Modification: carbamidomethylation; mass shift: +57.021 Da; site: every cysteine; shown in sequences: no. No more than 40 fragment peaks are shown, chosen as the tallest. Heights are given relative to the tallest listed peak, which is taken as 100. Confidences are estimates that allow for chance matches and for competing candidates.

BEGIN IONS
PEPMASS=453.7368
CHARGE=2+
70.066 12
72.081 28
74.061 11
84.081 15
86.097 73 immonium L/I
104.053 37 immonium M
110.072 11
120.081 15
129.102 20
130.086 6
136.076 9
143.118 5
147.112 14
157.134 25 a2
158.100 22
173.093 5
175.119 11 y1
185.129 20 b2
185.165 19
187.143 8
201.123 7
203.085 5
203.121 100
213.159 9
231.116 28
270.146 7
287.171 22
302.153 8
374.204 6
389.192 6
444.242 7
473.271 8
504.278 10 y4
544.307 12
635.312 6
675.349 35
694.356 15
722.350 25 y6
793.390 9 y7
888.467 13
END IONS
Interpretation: LASMESIR
Confidence: 0.99
Mods: none
Calculated monoisotopic mass: 905.4641 Da

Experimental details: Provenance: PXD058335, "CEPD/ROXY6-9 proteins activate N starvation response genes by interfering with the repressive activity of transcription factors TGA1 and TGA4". Origin (species): Arabidopsis thaliana. Digestion enzyme: trypsin. Tandem mass spectra were obtained on Q Exactive HF. The peak lists were processed by MaxQuant, which moves fragments of known charge to their 1+ m/z.